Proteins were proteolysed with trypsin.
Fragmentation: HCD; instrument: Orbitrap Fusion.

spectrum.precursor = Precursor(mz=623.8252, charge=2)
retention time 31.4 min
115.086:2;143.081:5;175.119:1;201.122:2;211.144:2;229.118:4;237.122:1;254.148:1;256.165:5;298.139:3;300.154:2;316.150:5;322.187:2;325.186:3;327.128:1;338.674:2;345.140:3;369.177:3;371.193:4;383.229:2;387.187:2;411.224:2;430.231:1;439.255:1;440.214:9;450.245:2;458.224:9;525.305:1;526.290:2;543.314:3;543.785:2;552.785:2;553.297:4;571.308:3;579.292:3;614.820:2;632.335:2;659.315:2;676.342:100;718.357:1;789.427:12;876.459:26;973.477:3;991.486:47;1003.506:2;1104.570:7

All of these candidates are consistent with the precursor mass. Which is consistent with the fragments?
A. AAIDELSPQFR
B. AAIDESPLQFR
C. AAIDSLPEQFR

Choice C (AAIDSLPEQFR). For the b and y ions, the match counts are 10 for A, 10 for B and 16 for C.

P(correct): 99%
Peak labels: a2 115.086, b2 143.081, y1 175.119, SL internal 201.122, LP internal 211.144, ID internal 229.118, b3 256.165, IDS-H2O internal 298.139, AID internal 300.154, IDS internal 316.150, y2 322.187, y5++ 338.674, b4 371.193, AIDS internal 387.187, a5 430.231, b5-H2O 440.214, y3 450.245, b5 458.224, a6 543.314, y9-H2O++ 543.785, y9++ 552.785, b6-H2O 553.297, b6 571.308, y4 579.292, p-H2O++ 614.820, y5-NH3 659.315, y5 676.342, y6 789.427, y7 876.459, y8-H2O 973.477, y8 991.486, y9 1104.570